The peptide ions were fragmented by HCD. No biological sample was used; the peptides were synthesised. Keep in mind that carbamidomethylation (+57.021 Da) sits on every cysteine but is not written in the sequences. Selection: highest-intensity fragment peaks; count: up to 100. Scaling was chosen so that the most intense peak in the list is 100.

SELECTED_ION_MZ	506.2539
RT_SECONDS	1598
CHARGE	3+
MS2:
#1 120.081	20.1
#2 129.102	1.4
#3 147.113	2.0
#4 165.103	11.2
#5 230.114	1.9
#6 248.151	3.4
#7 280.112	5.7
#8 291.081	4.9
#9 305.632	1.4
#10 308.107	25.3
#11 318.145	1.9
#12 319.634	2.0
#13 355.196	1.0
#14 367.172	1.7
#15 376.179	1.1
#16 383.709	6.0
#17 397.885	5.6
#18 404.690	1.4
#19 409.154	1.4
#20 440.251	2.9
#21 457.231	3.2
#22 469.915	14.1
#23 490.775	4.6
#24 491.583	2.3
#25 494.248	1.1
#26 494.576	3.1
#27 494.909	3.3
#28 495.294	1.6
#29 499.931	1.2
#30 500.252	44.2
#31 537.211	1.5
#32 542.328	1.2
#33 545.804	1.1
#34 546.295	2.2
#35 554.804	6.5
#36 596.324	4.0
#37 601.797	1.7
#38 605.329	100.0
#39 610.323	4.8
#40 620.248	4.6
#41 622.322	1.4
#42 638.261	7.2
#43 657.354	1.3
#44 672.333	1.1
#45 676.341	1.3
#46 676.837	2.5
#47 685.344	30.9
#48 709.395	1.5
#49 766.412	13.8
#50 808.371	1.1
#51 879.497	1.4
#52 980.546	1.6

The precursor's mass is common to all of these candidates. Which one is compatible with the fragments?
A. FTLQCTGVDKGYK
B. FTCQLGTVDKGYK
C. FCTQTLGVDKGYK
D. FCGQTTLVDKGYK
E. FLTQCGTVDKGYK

C; FCTQTLGVDKGYK.

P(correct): 99%
Fragment assignments: 120.081: imm. F, 129.102: y1-H2O, 147.113: y1, 230.114: int(TQ), 248.151: y4²⁺, 280.112: a2, 308.107: b2, 355.196: y6²⁺, 383.709: y7²⁺, 409.154: b3, 440.251: y8²⁺, 457.231: y12³⁺, 490.775: y9²⁺, 495.294: y4, 500.252: p-H2O³⁺, 537.211: b4, 545.804: y10-H2O²⁺, 546.295: y10-NH3²⁺, 554.804: y10²⁺, 596.324: y11-H2O²⁺, 605.329: y11²⁺, 610.323: y5, 620.248: b5-H2O, 638.261: b5, 676.341: y12-H2O²⁺, 676.837: y12-NH3²⁺, 685.344: y12²⁺, 709.395: y6, 766.412: y7, 808.371: b7, 879.497: y8, 980.546: y9